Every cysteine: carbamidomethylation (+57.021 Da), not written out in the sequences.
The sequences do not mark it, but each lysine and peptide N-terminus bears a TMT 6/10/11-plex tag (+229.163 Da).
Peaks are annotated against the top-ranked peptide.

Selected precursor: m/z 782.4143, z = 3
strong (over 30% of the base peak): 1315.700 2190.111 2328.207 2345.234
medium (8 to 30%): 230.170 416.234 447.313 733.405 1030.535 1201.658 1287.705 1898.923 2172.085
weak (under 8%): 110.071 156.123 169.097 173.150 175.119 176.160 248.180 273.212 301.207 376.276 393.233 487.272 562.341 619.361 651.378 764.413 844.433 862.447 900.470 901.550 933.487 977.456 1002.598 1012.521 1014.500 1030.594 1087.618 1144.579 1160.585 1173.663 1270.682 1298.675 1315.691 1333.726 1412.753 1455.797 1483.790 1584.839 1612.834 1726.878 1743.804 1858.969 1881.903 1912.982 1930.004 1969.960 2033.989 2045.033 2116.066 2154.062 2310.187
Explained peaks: 376.276 (y1+ +K), 447.313 (y2+ +A), 562.341 (y3+ +D), 619.361 (y4+ +G), 733.405 (y5+ +N), 862.447 (y6+ +E), 933.487 (y7+ +A), 1030.535 (y8+ +P), 1144.579 (y9+ +N), 1858.969 (y14+), 1930.004 (y15+ +A), 2045.033 (y16+ +D), 301.207 (b1+ +A), 416.234 (b2+ +D), 487.272 (b3+ +A), 901.550 (b5+ +GK), 1030.594 (b6+ +E), 1087.618 (b7+ +G), 1201.658 (b8+ +N), 1315.700 (b9+ +N), 1412.753 (b10+ +P), 1483.790 (b11+ +A), 1612.834 (b12+ +E), 1726.878 (b13+ +N), 1898.923 (b15+ +GD), 1969.960 (b16+ +A), 844.433 (y6-H2O+), 1012.521 (y8-H2O+), 1912.982 (y15-NH3+), 1014.500 (y16-NH3++), 1298.675 (b9-NH3+), 1881.903 (b15-NH3+), 273.212 (a1+), 1002.598 (a6+), 1173.663 (a8+), 1287.705 (a9+), 1455.797 (a11+), 1584.839 (a12+), 2345.234 (p+), 169.097 (PA internal), 230.170 (cleaved tag)
Candidate peptides:
  ADAGKEGNNPAENGDAK - 99%
Mods: only the fixed ones | Chemical formula: C89[13C]12H164N25[15N]3O35 | Theoretical neutral mass: 2344.2228 Da | Error: -0.7 ppm | Intensity explained: 74% | Bond coverage: 15 of 16 | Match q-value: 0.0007 | Protein: Non-histone chromosomal protein HMG-17 (HMGN2, P05204) | Organism: Homo sapiens | Residues whose order the peaks leave open: G4-K5

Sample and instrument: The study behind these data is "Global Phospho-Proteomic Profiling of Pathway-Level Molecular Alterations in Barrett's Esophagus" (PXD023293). Species: Homo sapiens. The enzyme used for digestion was trypsin. Run on Q Exactive HF-X. Processing: isotope clusters collapsed and converted to charge 1; other peaks left as measured.